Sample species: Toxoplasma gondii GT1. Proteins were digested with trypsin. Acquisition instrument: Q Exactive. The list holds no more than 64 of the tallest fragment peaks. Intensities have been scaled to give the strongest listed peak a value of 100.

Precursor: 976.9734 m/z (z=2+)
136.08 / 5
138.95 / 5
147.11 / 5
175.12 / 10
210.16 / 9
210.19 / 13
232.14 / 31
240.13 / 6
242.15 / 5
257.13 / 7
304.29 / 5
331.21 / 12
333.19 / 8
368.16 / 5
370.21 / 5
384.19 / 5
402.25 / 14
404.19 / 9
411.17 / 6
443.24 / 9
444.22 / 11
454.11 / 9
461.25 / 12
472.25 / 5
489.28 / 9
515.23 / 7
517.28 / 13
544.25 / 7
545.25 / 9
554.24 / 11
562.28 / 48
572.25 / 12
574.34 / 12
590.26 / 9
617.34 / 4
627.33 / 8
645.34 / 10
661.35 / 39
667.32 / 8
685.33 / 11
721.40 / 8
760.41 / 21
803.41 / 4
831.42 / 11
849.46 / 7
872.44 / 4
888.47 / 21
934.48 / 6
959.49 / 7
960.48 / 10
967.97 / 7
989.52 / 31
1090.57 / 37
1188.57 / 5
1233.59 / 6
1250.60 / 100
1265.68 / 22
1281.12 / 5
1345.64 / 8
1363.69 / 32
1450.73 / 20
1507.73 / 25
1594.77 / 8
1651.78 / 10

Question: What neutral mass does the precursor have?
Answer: 1951.932 Da. Working: subtract the proton mass 1.00728 from the m/z, then multiply by 2.

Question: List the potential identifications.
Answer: IGMGSGSIC[Carbamidomethyl]TTQVVC[Carbamidomethyl]AVGR 0.99

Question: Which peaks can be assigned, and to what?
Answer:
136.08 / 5 [unassigned]
138.95 / 5 [unassigned]
147.11 / 5 [unassigned]
175.12 / 10 [y(1)]
210.16 / 9 [unassigned]
210.19 / 13 [unassigned]
232.14 / 31 [y(2)]
240.13 / 6 [unassigned]
242.15 / 5 [unassigned]
257.13 / 7 [unassigned]
304.29 / 5 [unassigned]
331.21 / 12 [y(3)]
333.19 / 8 [unassigned]
368.16 / 5 [unassigned]
370.21 / 5 [unassigned]
384.19 / 5 [unassigned]
402.25 / 14 [y(4)]
404.19 / 9 [unassigned]
411.17 / 6 [unassigned]
443.24 / 9 [unassigned]
444.22 / 11 [unassigned]
454.11 / 9 [unassigned]
461.25 / 12 [unassigned]
472.25 / 5 [unassigned]
489.28 / 9 [unassigned]
515.23 / 7 [unassigned]
517.28 / 13 [unassigned]
544.25 / 7 [unassigned]
545.25 / 9 [y(5)-NH3]
554.24 / 11 [unassigned]
562.28 / 48 [y(5)]
572.25 / 12 [b(7)-H2O]
574.34 / 12 [unassigned]
590.26 / 9 [b(7)]
617.34 / 4 [unassigned]
627.33 / 8 [unassigned]
645.34 / 10 [unassigned]
661.35 / 39 [y(6)]
667.32 / 8 [unassigned]
685.33 / 11 [b(8)-H2O]
721.40 / 8 [unassigned]
760.41 / 21 [y(7)]
803.41 / 4 [unassigned]
831.42 / 11 [unassigned]
849.46 / 7 [unassigned]
872.44 / 4 [unassigned]
888.47 / 21 [y(8)]
934.48 / 6 [unassigned]
959.49 / 7 [unassigned]
960.48 / 10 [unassigned]
967.97 / 7 [p-H2O²⁺]
989.52 / 31 [y(9)]
1090.57 / 37 [y(10)]
1188.57 / 5 [unassigned]
1233.59 / 6 [unassigned]
1250.60 / 100 [y(11)]
1265.68 / 22 [unassigned]
1281.12 / 5 [unassigned]
1345.64 / 8 [unassigned]
1363.69 / 32 [y(12)]
1450.73 / 20 [y(13)]
1507.73 / 25 [y(14)]
1594.77 / 8 [y(15)]
1651.78 / 10 [y(16)]

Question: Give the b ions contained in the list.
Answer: b7.

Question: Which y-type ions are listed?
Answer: y1, y2, y3, y4, y5, y6, y7, y8, y9, y10, y11, y12, y13, y14, y15 and y16.

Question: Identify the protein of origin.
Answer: Inosine-5'-monophosphate dehydrogenase (Q4VRV8), residues 307 to 325.